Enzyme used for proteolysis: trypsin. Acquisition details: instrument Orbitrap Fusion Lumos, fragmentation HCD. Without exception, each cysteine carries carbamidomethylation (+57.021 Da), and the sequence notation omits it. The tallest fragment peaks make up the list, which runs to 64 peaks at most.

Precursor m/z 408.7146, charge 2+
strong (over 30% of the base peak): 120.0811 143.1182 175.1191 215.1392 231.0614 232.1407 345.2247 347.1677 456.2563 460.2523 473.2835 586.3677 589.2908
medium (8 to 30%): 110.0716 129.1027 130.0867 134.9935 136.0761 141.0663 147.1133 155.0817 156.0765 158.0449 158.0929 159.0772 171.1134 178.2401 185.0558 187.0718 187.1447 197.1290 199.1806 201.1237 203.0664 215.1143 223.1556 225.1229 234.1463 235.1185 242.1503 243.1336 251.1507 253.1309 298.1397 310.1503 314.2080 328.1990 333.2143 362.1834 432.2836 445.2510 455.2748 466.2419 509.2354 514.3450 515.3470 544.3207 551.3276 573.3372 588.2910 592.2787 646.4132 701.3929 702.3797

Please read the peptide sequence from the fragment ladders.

The neutral mass is 815.415 Da for the 2+ precursor at m/z 408.7146.

y ions in order from the C-terminus, measured from water plus a proton (19.018):
y1 175.1191: +156.1013 = R
y2 232.1407: +57.0216 = G
y3 345.2247: +113.0840 = L/I
y4 473.2835: +128.0588 = Q
y5 586.3677: +113.0842 = L/I
y6 701.3929: +115.0252 = D
The last y ion falls 115.03 short of MH+, which corresponds to D

The peptide assignment is DDLQLGR, for which the calculated mass is 815.414 Da. The ladders do not distinguish L from I.

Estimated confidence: 99%
Ions assigned: y1-NH3+ at 158.0929, y1+ at 175.1191, a2+ at 203.0664, y2-NH3+ at 215.1143, b2+ at 231.0614, y2+ at 232.1407, y3-NH3+ at 328.1990, y3+ at 345.2247, y4-H2O+ at 455.2748, y4-NH3+ at 456.2563, y4+ at 473.2835, y5+ at 586.3677, y6+ at 701.3929